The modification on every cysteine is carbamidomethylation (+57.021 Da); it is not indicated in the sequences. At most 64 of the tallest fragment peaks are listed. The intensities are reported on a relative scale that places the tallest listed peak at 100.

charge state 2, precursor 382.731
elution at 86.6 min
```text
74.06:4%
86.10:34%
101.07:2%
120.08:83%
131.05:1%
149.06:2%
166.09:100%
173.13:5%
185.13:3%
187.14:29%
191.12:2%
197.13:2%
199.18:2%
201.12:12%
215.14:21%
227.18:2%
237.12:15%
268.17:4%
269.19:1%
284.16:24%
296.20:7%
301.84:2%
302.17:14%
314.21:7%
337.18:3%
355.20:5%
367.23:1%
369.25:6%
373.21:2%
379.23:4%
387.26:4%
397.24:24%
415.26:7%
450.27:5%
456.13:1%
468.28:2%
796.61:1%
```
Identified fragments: y1 = 166.09, y2 = 237.12, b2 = 215.14, b3 = 302.17, b4 = 415.26, b2-H2O = 197.13, b3-H2O = 284.16, b4-H2O = 397.24, a1 = 74.06, a2 = 187.14, a4 = 387.26, int. IS-CO = 173.13, int. IA = 185.13, int. LI-CO = 199.18, int. IS = 201.12, int. LI = 227.18, int. ISL-H2O = 296.20, int. ISL = 314.21, imm L/I = 86.10, imm F = 120.08
ID: TISLIAF 0.98
Elemental formula: C37H61N7O10
Calculated monoisotopic mass: 763.4480 Da
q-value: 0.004
Source protein: ABM domain-containing protein (SMACR_08212, A0A8S8ZF44)
Position in protein: 2-8
Residues whose order the peaks leave open: T1-I2

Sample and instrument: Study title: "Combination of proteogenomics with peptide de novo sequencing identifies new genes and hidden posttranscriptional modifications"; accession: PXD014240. Sample: Sordaria macrospora. Recorded for this sample: strain: R19027 (wild type); genotype: wild type; genome: PRJNA391581; material: mycelium; time: 7 days; medium: BMM liquid medium; method: trypsin digestion, pH 8. The peptides come from proteins digested with trypsin.